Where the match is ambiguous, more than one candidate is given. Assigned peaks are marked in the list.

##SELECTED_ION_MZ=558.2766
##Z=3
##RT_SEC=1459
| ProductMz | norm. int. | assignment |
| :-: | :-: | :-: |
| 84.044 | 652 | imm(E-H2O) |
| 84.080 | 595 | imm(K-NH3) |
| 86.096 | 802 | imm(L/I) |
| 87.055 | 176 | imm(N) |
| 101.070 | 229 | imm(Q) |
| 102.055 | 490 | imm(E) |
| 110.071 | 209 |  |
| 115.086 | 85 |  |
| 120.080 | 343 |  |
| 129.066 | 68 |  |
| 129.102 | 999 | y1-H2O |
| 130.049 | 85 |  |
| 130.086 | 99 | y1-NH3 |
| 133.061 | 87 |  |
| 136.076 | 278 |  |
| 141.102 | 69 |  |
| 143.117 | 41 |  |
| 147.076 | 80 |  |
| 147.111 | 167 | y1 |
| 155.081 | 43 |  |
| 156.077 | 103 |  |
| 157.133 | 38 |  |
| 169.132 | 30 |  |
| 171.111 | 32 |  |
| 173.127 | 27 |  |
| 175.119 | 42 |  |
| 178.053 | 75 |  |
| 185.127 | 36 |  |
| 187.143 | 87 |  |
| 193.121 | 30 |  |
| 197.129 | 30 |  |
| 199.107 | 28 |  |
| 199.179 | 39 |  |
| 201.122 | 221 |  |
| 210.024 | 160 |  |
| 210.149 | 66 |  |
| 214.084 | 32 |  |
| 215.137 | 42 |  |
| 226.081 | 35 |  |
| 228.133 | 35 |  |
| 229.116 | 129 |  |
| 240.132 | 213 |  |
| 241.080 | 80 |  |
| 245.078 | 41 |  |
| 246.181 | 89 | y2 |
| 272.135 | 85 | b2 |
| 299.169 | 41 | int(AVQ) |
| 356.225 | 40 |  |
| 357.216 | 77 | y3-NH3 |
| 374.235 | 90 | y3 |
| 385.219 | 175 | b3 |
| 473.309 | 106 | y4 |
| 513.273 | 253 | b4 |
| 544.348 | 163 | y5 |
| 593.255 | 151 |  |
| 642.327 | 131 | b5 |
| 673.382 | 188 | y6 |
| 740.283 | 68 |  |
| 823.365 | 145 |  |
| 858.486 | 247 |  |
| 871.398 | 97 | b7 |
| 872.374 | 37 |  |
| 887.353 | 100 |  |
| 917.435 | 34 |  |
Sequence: RDIQENDEEAVQVK - 99%
Chemical formula: C68H113N21O28
Mass error: +0.9 ppm
Explained intensity: 60%
Cleavages seen: 11 of 13
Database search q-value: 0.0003
Protein match: 26S proteasome non-ATPase regulatory subunit 11 (Psmd11, Q8BG32)
Position in protein: 33-46
Observed mass: 1671.808 Da
Residues whose order the peaks leave open: R1-D2, N6-D7

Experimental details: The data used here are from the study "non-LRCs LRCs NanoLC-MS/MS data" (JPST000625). The sample was obtained from Mus musculus. Recorded for this sample: material: neural progenitor cells (CD133+CD24–), lateral ganglionic eminence; genotype: Tet-on H2B-GFP transgenic; treatment: doxycycline pulse at E9.5; time: embryonic day 17.5. Proteins were proteolysed with trypsin. For these measurements the instrument was Q Exactive.